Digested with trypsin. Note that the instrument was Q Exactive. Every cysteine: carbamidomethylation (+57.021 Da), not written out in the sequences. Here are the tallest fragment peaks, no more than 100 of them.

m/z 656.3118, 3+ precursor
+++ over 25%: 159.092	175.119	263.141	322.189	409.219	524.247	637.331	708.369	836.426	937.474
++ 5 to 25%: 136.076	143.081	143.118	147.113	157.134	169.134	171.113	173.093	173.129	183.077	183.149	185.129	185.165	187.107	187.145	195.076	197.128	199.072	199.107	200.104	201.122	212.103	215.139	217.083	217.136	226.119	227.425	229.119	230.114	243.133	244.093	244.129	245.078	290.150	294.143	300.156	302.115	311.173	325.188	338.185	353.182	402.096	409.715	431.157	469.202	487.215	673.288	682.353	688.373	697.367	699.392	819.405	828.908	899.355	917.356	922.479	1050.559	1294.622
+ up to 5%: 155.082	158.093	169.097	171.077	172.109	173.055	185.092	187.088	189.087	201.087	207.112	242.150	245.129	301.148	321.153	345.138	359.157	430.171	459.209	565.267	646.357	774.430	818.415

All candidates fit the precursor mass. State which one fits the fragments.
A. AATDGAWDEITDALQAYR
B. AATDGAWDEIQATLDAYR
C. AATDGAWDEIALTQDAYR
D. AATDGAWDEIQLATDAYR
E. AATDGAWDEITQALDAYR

Best fit: E

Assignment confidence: almost certain
Assignments: 175.119: y1; 338.185: y2; 409.219: y3; 524.247: y4; 637.331: y5; 708.369: y6; 836.426: y7; 937.474: y8; 1050.559: y9; 1294.622: y11; 143.081: b2; 244.129: b3; 359.157: b4; 487.215: b6; 673.288: b7; 917.356: b9; 158.093: y1-NH3; 321.153: y2-NH3; 818.415: y7-H2O; 819.405: y7-NH3; 409.715: y7-H2O^2; 226.119: b3-H2O; 469.202: b6-H2O; 899.355: b9-H2O; 155.082: internal AT-H2O; 157.134: internal AL-CO; 172.109: internal QA-CO; 173.055: internal DG; 173.093: internal AT; 185.129: internal AL; 187.145: internal IT-CO; 189.087: internal TD-CO; 197.128: internal IT-H2O; 199.072: internal TD-H2O; 200.104: internal QA; 201.122: internal LD-CO; 212.103: internal TQ-H2O; 215.139: internal IT; 217.083: internal TD; 229.119: internal LD; 230.114: internal TQ; 243.133: internal EI; 244.093: internal DGA; 245.078: internal DE; 300.156: internal ALD; 301.148: internal TQA; 302.115: internal WD; 345.138: internal ATDG; 430.171: internal DGAW; 431.157: internal WDE; 459.209: internal DEIT; 136.076: Imm-Y; 159.092: Imm-W